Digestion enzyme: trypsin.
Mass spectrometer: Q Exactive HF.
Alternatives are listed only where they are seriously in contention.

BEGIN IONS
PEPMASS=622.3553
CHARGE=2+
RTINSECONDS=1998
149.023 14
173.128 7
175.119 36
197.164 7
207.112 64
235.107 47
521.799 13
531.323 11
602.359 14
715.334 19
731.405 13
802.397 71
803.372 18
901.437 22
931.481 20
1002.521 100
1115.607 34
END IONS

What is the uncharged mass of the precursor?
M = (m/z − 1.00728) × 2 = 1242.696 Da.

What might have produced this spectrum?
KIAEAEAALTAR [high]

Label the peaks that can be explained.
175.119 = y1; 531.323 = y5; 602.359 = y6; 731.405 = y7; 931.481 = y9; 1002.521 = y10; 1115.607 = y11

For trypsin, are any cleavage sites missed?
1, located after K1.

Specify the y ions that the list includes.
y1, y5, y6, y7, y9, y10 and y11.

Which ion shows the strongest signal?
m/z 1002.521 is labelled y10, which refers to the last 10 residues (AEAEAALTAR), charge 1+.

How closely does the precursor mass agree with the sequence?
Calculated m/z: 622.3539; error: +2.3 ppm.